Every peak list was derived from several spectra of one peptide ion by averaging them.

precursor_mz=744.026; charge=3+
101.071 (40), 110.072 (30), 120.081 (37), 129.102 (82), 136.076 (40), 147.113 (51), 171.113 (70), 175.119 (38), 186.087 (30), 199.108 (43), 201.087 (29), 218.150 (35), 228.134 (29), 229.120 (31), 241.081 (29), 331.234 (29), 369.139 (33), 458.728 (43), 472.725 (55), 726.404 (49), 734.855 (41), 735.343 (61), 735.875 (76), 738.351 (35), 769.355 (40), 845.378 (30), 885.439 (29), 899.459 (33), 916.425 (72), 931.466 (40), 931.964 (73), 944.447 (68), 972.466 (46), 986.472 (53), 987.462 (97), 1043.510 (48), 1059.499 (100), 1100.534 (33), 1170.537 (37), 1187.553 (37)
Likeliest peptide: ANQM(ox)RPMVVQSSEDFYLAK, probability 0.60; alternatively ANQMRPM(ox)VVQSSEDFYLAK, probability 0.40
The site of the modification is ambiguous.
Protein: Beta-barrel assembly-enhancing protease (bepA, P66948)
Position in protein: 260-278
Taxon: Escherichia coli
Peak annotations for the first candidate: imm Q (101.071), imm F (120.081), y1-H2O (129.102), imm Y (136.076), y1 (147.113), b2 (186.087), y2 (218.150), y3 (331.234), b8²⁺ (472.725), prec-NH3³⁺ (738.351), b7 (845.378), y7 (885.439), b8 (944.447), y8 (972.466), b9 (1043.510), y9 (1059.499), y10-NH3 (1170.537), y10 (1187.553)

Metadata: The biological material was derived from Escherichia coli. Ion dissociation was performed by HCD.